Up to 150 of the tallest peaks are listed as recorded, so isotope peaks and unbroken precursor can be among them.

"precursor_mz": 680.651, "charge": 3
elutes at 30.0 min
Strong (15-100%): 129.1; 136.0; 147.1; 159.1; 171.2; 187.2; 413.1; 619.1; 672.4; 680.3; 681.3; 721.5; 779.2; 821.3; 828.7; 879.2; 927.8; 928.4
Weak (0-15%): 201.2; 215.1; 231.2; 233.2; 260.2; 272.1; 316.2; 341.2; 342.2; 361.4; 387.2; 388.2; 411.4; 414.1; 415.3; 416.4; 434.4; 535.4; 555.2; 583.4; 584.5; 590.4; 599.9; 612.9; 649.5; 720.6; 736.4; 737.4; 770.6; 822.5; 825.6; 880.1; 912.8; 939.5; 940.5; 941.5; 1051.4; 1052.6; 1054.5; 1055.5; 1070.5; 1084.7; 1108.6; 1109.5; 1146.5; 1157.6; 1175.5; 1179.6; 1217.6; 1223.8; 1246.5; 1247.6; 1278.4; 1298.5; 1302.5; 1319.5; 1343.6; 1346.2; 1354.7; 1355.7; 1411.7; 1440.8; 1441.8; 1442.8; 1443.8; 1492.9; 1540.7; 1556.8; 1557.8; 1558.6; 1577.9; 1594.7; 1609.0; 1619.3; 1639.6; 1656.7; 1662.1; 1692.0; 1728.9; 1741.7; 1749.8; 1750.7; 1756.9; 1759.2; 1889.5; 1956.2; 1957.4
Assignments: 147.1 y1, 260.2 y2, 388.2 y3, 535.4 y4, 939.5 y8, 1054.5 y9, 649.5 y11++, 1354.7 y12, 1441.8 y13, 721.5 y13++, 1556.8 y14, 779.2 y14++, 828.7 y15++, 1756.9 y16, 879.2 y16++, 927.8 y17++, 619.1 y17+++, 187.2 b2, 129.1 y1-H2O, 583.4 y10-H2O++, 599.9 b12-H2O++, 159.1 a2, 1355.7 y12 iso1, 1442.8 y13 iso1, 1557.8 y14 iso1
Candidate: SVPTVDSGNEDDDSSFKIK
Match confidence: firm
Chemical formula: C85H134N22O36; Explained intensity: 38%; Bonds covered: 13 of 18; Residues the ladder does not order: S1-V2, N9-E10, D12-S15

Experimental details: Derived from Mus musculus. The study maps proteins that bind the glutamate receptor delta-1 (GluD1) at developing synapses, to explain how it organises inhibitory synapses. GluD1 was immunoprecipitated from synaptic membrane fractions of postnatal day 15 mouse brains in three independent replicates, each compared with a control pull-down using total rabbit IgG. The digestion used trypsin. Acquired on Orbitrap Fusion Lumos with HCD. Low-resolution MS/MS; allow 0.5 m/z on fragment masses.